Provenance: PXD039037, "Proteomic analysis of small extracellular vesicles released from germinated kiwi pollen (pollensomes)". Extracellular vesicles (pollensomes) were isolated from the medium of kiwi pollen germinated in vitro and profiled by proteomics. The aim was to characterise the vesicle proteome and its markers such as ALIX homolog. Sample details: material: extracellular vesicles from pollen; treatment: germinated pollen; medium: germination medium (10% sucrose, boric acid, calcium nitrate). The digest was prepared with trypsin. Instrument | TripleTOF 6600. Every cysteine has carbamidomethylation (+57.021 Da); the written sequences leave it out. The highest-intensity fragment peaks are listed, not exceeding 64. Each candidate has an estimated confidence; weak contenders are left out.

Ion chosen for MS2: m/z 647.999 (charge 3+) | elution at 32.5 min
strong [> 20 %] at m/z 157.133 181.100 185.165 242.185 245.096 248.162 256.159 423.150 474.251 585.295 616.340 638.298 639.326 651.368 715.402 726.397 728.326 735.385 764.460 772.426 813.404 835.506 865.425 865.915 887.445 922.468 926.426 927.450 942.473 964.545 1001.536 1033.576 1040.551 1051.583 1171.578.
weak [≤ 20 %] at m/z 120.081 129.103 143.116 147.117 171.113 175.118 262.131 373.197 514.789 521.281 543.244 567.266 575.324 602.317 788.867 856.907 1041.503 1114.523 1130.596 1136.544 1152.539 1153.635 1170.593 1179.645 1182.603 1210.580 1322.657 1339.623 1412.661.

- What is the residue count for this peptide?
  It contains 17 residues.

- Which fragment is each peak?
  - y2 +TK, 248.16
- y5 +QPE, 602.32
- y6 +L, 715.40
- y7 +G, 772.43
- y8 +D, 887.45
- b2 +LK, 242.19
- b6, 726.40
- b8 +SE, 942.47
- b10 +LD, 1170.59
- y1-H2O, 129.10
- y5-NH3, 585.30
- b11-NH3, 1210.58
- internal PWSELD, 728.33

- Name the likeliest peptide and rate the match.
  LKNSPWSELDGLQPETK
Probability correct: 99%
Runners-up: none found

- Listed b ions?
  b2, b6, b8 and b10.

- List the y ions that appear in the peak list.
  y2, y5, y6, y7 and y8.

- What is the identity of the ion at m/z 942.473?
  That peak, m/z 942.473, is b8: the first 8 residues (LKNSPWSE), charge 1+.